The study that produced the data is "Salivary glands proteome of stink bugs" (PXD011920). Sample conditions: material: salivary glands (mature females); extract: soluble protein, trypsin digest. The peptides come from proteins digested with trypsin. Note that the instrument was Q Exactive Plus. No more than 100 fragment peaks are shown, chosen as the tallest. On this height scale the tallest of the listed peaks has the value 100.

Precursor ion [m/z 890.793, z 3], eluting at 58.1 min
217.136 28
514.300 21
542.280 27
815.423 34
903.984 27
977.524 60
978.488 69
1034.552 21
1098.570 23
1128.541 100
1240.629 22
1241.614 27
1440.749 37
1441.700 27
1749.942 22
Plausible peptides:
  LMTEEIFGPVLSIYVYPDKDVNK - 90%
Mods: none | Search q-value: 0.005 | Observed mass: 2669.357 Da | Residues whose order the peaks leave open: L1-I6, P9-L11, S12-I13, Y14-V15, P17-K19, D20-K23
Annotation:
978.488	y(8)
977.524	y(17)^2
1440.749	y(12)
815.423	y(7)
217.136	a(2)
903.984	y(16)^2
1098.570	b(19)^2
1240.629	y(10)
1749.942	y(15)